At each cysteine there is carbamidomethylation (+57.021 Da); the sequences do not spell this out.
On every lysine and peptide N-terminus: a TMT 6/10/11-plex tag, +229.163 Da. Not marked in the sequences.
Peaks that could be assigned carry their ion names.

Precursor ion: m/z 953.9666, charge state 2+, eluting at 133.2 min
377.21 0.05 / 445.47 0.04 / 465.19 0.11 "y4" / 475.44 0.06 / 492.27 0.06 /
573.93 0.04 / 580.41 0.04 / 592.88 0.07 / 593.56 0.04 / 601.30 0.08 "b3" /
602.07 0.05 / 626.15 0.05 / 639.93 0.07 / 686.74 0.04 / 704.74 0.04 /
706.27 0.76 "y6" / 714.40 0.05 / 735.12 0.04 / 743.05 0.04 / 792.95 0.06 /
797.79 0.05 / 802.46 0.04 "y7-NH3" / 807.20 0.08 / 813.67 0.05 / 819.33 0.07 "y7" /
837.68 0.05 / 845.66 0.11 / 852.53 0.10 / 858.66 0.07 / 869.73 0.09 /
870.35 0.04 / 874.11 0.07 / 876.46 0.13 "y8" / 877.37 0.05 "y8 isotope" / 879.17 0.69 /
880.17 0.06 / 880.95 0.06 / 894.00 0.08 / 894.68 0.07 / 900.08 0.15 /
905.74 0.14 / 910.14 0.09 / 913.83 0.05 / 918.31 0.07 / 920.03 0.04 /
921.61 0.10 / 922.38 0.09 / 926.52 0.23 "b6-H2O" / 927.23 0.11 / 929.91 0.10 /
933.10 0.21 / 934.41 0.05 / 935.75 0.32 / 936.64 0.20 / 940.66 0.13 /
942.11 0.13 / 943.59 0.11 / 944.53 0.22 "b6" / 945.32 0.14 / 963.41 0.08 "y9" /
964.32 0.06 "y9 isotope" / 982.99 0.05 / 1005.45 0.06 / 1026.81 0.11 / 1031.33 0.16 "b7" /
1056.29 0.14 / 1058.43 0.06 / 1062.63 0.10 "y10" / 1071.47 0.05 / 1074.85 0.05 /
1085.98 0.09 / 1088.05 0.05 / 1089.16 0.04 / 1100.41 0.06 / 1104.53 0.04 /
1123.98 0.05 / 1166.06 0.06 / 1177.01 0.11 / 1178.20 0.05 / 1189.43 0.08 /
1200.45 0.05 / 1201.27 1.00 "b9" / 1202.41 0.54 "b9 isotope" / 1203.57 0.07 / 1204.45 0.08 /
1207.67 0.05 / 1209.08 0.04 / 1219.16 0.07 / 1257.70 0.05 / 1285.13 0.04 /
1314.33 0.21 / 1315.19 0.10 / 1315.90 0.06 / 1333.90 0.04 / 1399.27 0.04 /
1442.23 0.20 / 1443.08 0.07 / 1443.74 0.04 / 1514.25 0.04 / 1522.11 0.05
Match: EEIEDVSGILQCTAN [0.99]
Share of listed intensity explained: 34%
Backbone bonds with an ion: 7 of 14
Cleavage: one end was not made by the enzyme
Order not shown by the fragments: E1-I3, E4-D5, L10-Q11, C12-N15

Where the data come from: The study covers Homo sapiens and Mus musculus. Sample conditions: material: hippocampus; tmt channels: Ubqln2 knockout and wild type littermates mixed; method: TMT10-plex SPS-MS3, Orbitrap Fusion; fraction: 6. Proteolytic enzyme: trypsin. The fragmentation method was CID. MS2 resolution: low (0.5 m/z tolerance).